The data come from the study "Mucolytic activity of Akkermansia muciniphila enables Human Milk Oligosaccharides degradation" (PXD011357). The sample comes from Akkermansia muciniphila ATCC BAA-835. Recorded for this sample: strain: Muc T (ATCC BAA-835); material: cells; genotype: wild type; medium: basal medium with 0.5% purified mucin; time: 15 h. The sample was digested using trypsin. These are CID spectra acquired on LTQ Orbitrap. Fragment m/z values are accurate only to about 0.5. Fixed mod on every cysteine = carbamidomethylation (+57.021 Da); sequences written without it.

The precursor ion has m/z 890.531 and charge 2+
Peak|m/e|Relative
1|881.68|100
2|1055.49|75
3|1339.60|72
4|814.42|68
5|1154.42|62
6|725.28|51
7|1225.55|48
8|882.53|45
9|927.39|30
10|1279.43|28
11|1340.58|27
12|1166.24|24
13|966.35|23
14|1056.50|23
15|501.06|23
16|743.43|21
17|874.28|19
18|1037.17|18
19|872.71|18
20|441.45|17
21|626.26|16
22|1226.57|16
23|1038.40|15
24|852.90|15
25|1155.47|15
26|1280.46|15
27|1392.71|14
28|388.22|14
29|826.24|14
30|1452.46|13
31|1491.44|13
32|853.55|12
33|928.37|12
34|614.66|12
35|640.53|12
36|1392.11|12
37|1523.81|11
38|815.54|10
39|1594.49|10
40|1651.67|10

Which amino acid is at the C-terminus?
That is arginine (R).

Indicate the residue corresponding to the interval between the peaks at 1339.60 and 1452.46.
They sit 112.86 apart, and that matches leucine or isoleucine (L/I) (residue mass 113.08).

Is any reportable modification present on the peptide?
Negative.

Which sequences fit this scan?
1. KGAALNAVQIAELLVNR (confidence 99%)

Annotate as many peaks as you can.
{"881.68": "precursor-H2O++", "1055.49": "y9", "1339.60": "y12", "814.42": "y7", "1154.42": "y10", "725.28": "b8", "1225.55": "y11", "927.39": "y8", "1279.43": "b13", "1340.58": "y12 isotope", "966.35": "b10", "1056.50": "y9 isotope", "501.06": "y4", "743.43": "y6", "626.26": "b7", "1226.57": "y11 isotope", "1155.47": "y10 isotope", "1280.46": "b13 isotope", "1392.71": "b14", "388.22": "y3", "826.24": "y16++", "1452.46": "y13", "853.55": "b9", "928.37": "y8 isotope", "1523.81": "y14", "815.54": "y7 isotope", "1651.67": "y16"}

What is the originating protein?
Aspartate-semialdehyde dehydrogenase (asd, B2URK5), residues 320 to 336.

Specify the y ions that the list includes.
y3, y4, y6, y7, y8, y9, y10, y11, y12, y13, y14 and y16.

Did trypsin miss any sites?
The number of missed sites is 1: after K1.

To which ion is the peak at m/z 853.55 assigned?
Ion: b9. m/z: 853.55. Corresponds to the first 9 residues (KGAALNAVQ), charge 1+.